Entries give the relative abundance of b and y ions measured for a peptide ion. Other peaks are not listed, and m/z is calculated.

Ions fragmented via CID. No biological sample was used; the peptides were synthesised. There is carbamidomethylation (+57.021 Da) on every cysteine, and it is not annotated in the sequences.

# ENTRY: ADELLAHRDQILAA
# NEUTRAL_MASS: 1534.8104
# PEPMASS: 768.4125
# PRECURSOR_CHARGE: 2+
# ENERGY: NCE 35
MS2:
316.114 1 (b3)
429.198 3 (b4)
497.775 1 (y9(2+))
511.257 1 (b9(2+))
515.319 2 (y5)
542.282 3 (b5)
554.317 2 (y10(2+))
575.286 25 (b10(2+))
610.859 3 (y11(2+))
613.319 3 (b6)
631.828 64 (b11(2+))
675.380 18 (y12(2+))
688.370 96 (b12(2+))
723.889 100 (b13(2+))
732.894 5 (y13(2+))
750.378 16 (b7)
786.447 8 (y7)
906.479 4 (b8)
923.506 13 (y8)
994.543 12 (y9)
1021.506 5 (b9)
1107.627 4 (y10)
1149.565 3 (b10)
1262.649 3 (b11)
$$$$

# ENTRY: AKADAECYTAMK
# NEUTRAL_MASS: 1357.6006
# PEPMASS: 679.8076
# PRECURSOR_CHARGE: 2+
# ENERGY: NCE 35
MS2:
200.139 5 (b2)
271.176 3 (b3)
278.153 4 (y2)
349.190 4 (y3)
386.203 13 (b4)
387.170 2 (y6(2+))
450.238 8 (y4)
457.241 5 (b5)
487.210 1 (y8(2+))
586.283 7 (b6)
613.301 7 (y5)
644.289 24 (y11(2+))
746.314 3 (b7)
773.332 19 (y6)
902.375 26 (y7)
909.377 6 (b8)
973.412 33 (y8)
1010.425 6 (b9)
1081.462 15 (b10)
1088.439 41 (y9)
1159.476 100 (y10)
1212.502 16 (b11)
$$$$

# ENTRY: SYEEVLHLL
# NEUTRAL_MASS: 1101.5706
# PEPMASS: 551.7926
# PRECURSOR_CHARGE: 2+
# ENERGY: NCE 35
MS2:
245.186 20 (y2)
251.103 43 (b2)
362.224 2 (y6(2+))
380.145 15 (b3)
382.245 60 (y3)
426.745 7 (y7(2+))
429.703 14 (b7(2+))
486.245 22 (b8(2+))
495.329 57 (y4)
508.277 11 (y8(2+))
509.188 19 (b4)
594.397 23 (y5)
608.256 22 (b5)
721.340 31 (b6)
723.440 43 (y6)
852.483 100 (y7)
858.399 35 (b7)
971.483 23 (b8)
$$$$